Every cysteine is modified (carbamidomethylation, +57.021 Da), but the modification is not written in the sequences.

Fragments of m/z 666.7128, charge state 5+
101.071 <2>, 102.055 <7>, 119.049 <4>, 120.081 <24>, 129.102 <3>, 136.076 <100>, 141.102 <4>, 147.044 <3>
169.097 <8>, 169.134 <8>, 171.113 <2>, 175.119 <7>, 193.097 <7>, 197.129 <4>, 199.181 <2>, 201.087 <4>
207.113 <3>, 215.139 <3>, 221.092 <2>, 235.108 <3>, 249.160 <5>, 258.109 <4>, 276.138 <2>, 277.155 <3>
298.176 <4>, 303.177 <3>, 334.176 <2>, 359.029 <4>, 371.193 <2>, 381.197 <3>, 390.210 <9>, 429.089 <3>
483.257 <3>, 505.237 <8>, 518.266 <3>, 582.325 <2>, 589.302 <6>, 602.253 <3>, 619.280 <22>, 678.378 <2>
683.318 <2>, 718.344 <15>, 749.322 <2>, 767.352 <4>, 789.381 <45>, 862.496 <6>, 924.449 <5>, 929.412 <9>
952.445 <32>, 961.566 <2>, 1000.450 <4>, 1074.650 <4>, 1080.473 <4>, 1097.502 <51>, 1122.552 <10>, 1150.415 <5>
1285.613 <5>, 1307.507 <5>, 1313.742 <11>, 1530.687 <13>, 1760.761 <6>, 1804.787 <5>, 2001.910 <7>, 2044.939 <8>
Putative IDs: no confident match
Neutral mass: 3328.528 Da

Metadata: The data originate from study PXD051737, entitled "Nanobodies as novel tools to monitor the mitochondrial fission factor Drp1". Sampled organism(s): Homo sapiens. Sample conditions: strain: HEK293; material: cell lysate pull-down (bound fraction); extract: nanotrap immunoprecipitation. The protease used was trypsin. Data acquired on Q Exactive HF. Where isotope peaks gave a fragment's charge, it was converted to its singly charged m/z.